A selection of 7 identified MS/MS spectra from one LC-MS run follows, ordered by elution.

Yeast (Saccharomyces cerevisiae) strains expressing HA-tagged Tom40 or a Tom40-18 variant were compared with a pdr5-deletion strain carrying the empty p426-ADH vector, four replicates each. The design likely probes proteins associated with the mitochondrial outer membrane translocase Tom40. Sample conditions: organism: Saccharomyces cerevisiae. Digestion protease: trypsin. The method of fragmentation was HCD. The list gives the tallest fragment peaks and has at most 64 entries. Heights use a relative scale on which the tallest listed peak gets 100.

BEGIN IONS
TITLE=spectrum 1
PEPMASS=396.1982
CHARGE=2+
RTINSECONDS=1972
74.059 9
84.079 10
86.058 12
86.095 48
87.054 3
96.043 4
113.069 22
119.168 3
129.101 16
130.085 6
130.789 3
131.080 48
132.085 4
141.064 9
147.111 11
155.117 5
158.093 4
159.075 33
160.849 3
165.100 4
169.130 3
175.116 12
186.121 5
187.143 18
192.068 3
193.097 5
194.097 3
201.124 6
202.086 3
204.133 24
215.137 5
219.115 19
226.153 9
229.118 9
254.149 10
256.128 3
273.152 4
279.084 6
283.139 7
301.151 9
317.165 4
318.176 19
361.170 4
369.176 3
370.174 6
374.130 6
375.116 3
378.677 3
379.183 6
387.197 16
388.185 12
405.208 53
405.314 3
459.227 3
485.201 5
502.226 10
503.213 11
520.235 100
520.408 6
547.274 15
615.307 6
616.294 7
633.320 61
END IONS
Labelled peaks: 147.11 (y_1+ +K) | 204.13 (y_2+ +G) | 318.18 (y_3+ +N) | 405.21 (y_4+ +S) | 520.24 (y_5+ +D) | 633.32 (y_6+ +L) | 317.17 (y_6++) | 159.08 (b_2+ +GT) | 129.10 (y_1-H2O+) | 130.09 (y_1-NH3+) | 186.12 (y_2-H2O+) | 301.15 (y_3-NH3+) | 388.19 (y_4-NH3+) | 502.23 (y_5-H2O+) | 503.21 (y_5-NH3+) | 615.31 (y_6-H2O+) | 616.29 (y_6-NH3+) | 141.06 (b_2-H2O+) | 254.15 (b_3-H2O+) | 369.18 (b_4-H2O+) | 131.08 (a_2+) | 387.20 (parent-H2O++) | 187.14 (internal-TL-CO) | 201.12 (internal-LD-CO) | 215.14 (internal-TL) | 229.12 (internal-LD) | 374.13 (internal-DSNG) | 74.06 (imm(T)) | 84.08 (imm(K-NH3)) | 86.10 (imm(L/I)) | 87.05 (imm(N)) | 132.09 (a_2+ iso1)
Proposed sequence: GTLDSNGK
Estimated confidence: 0.99
Modified residues: none | Chemical formula: C31H54N10O14 | Cleavages seen: 6 of 7 | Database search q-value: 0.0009

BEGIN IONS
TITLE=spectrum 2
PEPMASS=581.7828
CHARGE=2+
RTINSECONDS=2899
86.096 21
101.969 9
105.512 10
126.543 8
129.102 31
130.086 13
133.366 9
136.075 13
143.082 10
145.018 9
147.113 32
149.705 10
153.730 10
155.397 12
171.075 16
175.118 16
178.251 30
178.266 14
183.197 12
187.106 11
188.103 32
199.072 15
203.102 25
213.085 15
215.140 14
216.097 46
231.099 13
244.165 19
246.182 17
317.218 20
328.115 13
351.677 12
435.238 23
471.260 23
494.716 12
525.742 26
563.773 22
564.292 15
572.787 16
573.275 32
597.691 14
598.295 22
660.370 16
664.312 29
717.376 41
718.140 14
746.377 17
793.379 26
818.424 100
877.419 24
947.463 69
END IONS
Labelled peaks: 147.11 (y_1+ +K) | 246.18 (y_2+ +V) | 317.22 (y_3+ +A) | 717.38 (y_7+) | 818.42 (y_8+ +T) | 947.46 (y_9+ +E) | 216.10 (b_2+ +NT) | 129.10 (y_1-H2O+) | 130.09 (y_1-NH3+) | 199.07 (b_2-NH3+) | 328.12 (b_3-NH3+) | 188.10 (a_2+) | 203.10 (internal-TE-CO) | 213.09 (internal-TE-H2O) | 231.10 (internal-TE)
Proposed sequence: NTETGEDVAVK
Estimated confidence: 0.99
Modified residues: none | Chemical formula: C47H79N13O21 | Cleavages seen: 6 of 10 | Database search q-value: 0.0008

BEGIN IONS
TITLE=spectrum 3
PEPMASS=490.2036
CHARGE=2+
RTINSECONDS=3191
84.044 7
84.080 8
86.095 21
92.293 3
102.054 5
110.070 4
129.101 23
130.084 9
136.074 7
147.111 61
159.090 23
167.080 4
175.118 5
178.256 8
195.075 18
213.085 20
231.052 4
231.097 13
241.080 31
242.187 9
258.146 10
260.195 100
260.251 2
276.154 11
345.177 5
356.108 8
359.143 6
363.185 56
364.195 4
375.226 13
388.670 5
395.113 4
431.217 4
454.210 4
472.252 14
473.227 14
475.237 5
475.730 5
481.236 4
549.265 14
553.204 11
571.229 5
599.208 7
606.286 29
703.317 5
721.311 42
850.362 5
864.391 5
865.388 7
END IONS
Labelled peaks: 147.11 (y_1+ +K) | 276.15 (y_2+ +E) | 363.19 (y_3+ +S) | 549.27 (y_4+ +W) | 606.29 (y_5+ +G) | 721.31 (y_6+ +D) | 850.36 (y_7+ +E) | 129.10 (y_1-H2O+) | 130.08 (y_1-NH3+) | 258.15 (y_2-H2O+) | 345.18 (y_3-H2O+) | 241.08 (b_2-H2O+) | 356.11 (b_3-H2O+) | 599.21 (b_5-H2O+) | 102.05 (a_1+) | 231.10 (a_2+) | 84.04 (imm(E-H2O)) | 84.08 (imm(K-NH3)) | 159.09 (imm(W))
Proposed sequence: EEDGWSEK
Estimated confidence: 0.99
Modified residues: none | Chemical formula: C41H58N10O18 | Cleavages seen: 7 of 7 | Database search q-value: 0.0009

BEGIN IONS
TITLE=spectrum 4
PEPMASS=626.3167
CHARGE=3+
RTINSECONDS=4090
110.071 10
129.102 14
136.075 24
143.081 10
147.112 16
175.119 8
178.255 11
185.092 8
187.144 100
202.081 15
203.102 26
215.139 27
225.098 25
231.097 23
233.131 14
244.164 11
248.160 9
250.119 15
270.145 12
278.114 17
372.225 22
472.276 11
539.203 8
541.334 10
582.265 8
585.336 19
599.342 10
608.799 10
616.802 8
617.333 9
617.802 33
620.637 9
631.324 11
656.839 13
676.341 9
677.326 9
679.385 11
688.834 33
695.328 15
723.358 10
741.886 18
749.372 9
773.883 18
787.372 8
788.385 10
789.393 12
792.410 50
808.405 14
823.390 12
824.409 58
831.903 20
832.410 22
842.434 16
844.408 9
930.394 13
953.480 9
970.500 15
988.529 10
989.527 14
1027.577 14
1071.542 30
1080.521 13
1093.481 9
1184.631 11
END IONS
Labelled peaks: 147.11 (y_1+ +K) | 248.16 (y_2+ +T) | 599.34 (y_5+ +HLT) | 842.43 (y_7+ +NE) | 970.50 (y_8+ +Q) | 1071.54 (y_9+ +T) | 1184.63 (y_10+ +L) | 788.39 (y_13++ +NYN) | 831.90 (y_14++ +S) | 215.14 (b_2+ +TL) | 129.10 (y_1-H2O+) | 953.48 (y_8-NH3+) | 823.39 (y_14-NH3++) | 187.14 (a_2+) | 620.64 (parent-NH3+++) | 110.07 (imm(H)) | 136.08 (imm(Y)) | 832.41 (y_14++ iso1)
Proposed sequence: TLSNYNLTQNEHLTTK
Estimated confidence: 0.99
Modified residues: none | Chemical formula: C80H129N23O29 | Cleavages seen: 9 of 15 | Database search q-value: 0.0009

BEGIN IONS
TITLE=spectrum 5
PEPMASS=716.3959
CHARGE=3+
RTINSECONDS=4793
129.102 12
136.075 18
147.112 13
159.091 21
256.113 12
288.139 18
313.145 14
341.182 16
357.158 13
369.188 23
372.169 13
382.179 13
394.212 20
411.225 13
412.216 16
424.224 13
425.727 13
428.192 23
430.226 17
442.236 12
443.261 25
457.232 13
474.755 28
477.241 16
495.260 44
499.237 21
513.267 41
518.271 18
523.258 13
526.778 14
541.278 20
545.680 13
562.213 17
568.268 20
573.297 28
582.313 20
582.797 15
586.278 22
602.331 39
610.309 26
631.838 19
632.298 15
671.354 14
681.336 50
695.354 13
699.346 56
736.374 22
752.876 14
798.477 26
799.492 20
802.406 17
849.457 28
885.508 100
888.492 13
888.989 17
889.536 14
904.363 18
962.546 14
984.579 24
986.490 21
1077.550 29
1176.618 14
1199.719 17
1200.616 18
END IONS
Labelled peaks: 147.11 (y_1+ +K) | 798.48 (y_7+) | 885.51 (y_8+ +S) | 443.26 (y_8++) | 984.58 (y_9+ +V) | 372.17 (b_3+ +FSH) | 474.76 (b_8++) | 518.27 (b_9++ +S) | 582.31 (b_10++ +Q) | 631.84 (b_11++ +V) | 129.10 (y_1-H2O+) | 573.30 (b_10-H2O++) | 695.35 (b_13-NH3++)
Proposed sequence: FSHVQHLVSQVSGVLRPEK
Estimated confidence: 0.90
Modified residues: none | Chemical formula: C96H155N29O27 | Cleavages seen: 7 of 18 | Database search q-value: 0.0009

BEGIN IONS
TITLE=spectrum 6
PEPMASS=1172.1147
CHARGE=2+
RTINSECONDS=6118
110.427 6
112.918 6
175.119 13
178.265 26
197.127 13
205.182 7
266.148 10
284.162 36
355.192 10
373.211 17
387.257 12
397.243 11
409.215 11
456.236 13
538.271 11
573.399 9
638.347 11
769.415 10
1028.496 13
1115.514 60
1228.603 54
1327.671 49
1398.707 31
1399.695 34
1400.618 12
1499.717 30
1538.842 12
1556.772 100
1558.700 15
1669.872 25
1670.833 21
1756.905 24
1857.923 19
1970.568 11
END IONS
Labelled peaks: 175.12 (y_1+ +R) | 409.22 (y_3+ +YA) | 538.27 (y_4+ +E) | 1028.50 (y_8+) | 1115.51 (y_9+ +S) | 1228.60 (y_10+ +I) | 1327.67 (y_11+ +V) | 1398.71 (y_12+ +A) | 1556.77 (y_14+ +GT) | 1669.87 (y_15+ +L) | 1756.91 (y_16+ +S) | 1857.92 (y_17+ +T) | 197.13 (b_2-H2O+) | 284.16 (b_3-H2O+) | 397.24 (b_4-H2O+) | 373.21 (internal-TSIA)
Proposed sequence: ITSIATSLGTAVISNQTFEYAR
Estimated confidence: 0.99
Modified residues: none | Chemical formula: C103H167N27O35 | Cleavages seen: 12 of 21 | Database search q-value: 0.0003

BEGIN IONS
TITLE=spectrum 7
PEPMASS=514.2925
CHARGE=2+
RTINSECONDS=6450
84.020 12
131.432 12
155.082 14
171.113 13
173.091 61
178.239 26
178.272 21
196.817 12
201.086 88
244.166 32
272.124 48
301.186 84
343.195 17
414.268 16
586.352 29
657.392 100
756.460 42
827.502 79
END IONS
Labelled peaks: 244.17 (y_2+ +PK) | 586.35 (y_5+ +KVD) | 827.50 (y_7+ +LQ) | 201.09 (b_2+ +AE) | 173.09 (a_2+) | 343.20 (internal-KVD)
Proposed sequence: AELQKVDPK
Estimated confidence: 0.90
Modified residues: none | Chemical formula: C45H78N12O15 | Cleavages seen: 3 of 8 | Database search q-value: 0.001